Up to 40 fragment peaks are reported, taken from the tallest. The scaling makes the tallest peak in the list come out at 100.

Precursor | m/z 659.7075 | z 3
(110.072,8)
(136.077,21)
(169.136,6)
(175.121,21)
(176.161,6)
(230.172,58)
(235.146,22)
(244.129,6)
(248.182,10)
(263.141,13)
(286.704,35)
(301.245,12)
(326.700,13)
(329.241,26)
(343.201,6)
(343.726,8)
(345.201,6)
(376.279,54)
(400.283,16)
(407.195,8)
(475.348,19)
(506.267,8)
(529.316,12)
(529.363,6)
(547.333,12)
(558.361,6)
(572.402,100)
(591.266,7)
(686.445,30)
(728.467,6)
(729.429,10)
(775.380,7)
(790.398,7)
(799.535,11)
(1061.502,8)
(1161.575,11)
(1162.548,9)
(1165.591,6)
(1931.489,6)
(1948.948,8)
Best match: VYSGVVNSGDTVLNPVK(tmt) [firm]
Calculated monoisotopic mass: 1976.0781 Da
Share of listed intensity explained: 63%
Order not fixed by the main ion series: V1-Y2, S3-G4, V6-V12
Fragment ions:
(110.072,8) (n/a)
(136.077,21) (imm(Y))
(169.136,6) (n/a)
(175.121,21) (n/a)
(176.161,6) (n/a)
(230.172,58) (tag ion)
(235.146,22) (a2+)
(244.129,6) (int(SGV))
(248.182,10) (n/a)
(263.141,13) (b2+)
(286.704,35) (y3++)
(301.245,12) (n/a)
(326.700,13) (n/a)
(329.241,26) (n/a)
(343.201,6) (int(SGVV))
(343.726,8) (y4++)
(345.201,6) (n/a)
(376.279,54) (y1+)
(400.283,16) (n/a)
(407.195,8) (b4+)
(475.348,19) (y2+)
(506.267,8) (b5+)
(529.316,12) (n/a)
(529.363,6) (n/a)
(547.333,12) (n/a)
(558.361,6) (n/a)
(572.402,100) (y3+)
(591.266,7) (n/a)
(686.445,30) (y4+)
(728.467,6) (n/a)
(729.429,10) (n/a)
(775.380,7) (n/a)
(790.398,7) (n/a)
(799.535,11) (y5+)
(1061.502,8) (b11-H2O+)
(1161.575,11) (n/a)
(1162.548,9) (n/a)
(1165.591,6) (n/a)
(1931.489,6) (n/a)
(1948.948,8) (n/a)

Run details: The proteins had been digested by trypsin. Fragmentation mode: HCD.